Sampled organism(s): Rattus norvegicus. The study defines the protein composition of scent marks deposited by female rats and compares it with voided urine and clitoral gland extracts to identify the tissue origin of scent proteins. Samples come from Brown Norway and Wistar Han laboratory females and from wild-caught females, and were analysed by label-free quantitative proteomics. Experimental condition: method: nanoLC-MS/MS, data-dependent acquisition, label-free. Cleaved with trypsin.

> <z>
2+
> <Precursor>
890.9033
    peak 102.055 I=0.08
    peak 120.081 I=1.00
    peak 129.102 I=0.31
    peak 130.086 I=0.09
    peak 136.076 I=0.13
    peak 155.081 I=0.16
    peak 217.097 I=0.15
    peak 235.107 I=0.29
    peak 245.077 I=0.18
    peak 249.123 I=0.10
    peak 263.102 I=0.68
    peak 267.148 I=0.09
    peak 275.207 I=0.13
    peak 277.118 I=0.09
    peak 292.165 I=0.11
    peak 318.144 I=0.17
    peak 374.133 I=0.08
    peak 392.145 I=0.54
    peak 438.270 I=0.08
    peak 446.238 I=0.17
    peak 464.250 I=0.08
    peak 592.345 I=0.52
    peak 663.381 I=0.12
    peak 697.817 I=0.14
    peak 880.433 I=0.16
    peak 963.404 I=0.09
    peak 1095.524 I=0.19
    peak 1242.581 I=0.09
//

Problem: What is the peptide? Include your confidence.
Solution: FDEFFSQGC[+57.0215]APGYKK
How sure: 0.99

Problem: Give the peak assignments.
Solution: y(2)+ (275.207); y(3)+ (438.270); y(5)+ (592.345); y(6)+ (663.381); y(8)+ (880.433); y(10)+ (1095.524); y(11)+ (1242.581); b(2)+ (263.102); b(3)+ (392.145); y(1)-H2O+ (129.102); y(1)-NH3+ (130.086); b(3)-H2O+ (374.133); a(2)+ (235.107); internal PG (155.081); internal DE (245.077); internal EF-CO (249.123); internal EF (277.118); internal YK (292.165); internal PGY (318.144); internal PGYK (446.238); imm(E) (102.055); imm(F) (120.081); imm(Y) (136.076)

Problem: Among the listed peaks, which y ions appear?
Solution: y2, y3, y5, y6, y8, y10 and y11.

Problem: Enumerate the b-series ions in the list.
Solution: b2 and b3.

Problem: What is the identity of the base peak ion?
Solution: What appears at m/z 120.081 is imm(F), namely the immonium ion of phenylalanine.